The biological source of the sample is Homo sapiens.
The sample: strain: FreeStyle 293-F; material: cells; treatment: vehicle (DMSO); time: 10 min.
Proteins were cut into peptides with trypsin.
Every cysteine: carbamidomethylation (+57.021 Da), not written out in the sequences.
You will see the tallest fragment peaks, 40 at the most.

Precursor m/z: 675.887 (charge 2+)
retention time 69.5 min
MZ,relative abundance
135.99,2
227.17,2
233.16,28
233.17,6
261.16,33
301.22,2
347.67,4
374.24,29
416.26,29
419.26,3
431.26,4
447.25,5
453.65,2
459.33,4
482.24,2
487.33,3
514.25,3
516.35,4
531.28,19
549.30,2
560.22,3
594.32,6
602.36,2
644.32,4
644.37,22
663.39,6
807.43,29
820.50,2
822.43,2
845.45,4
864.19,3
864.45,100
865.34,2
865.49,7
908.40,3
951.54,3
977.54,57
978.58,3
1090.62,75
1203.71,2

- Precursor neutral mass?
  By the relation M = (m/z − 1.00728) × 2, M is 1349.759 Da.

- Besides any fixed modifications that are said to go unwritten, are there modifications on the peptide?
  Modifications to report: none.

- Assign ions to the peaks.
  233.16: a2
261.16: b2
374.24: b3
416.26: y3
459.33: a4
487.33: b4
514.25: y4-NH3
531.28: y4
602.36: y10^2+
644.37: y5
807.43: y6
820.50: b7
864.45: y7
977.54: y8
1090.62: y9
1203.71: y10

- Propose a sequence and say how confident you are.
  FILLGYLDQLR (firm)

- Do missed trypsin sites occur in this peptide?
  None present.

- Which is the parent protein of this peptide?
  DnaJ homolog subfamily C member 16 (DNAJC16, Q9Y2G8), residues 476 to 486.

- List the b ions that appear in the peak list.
  b2, b3, b4 and b7.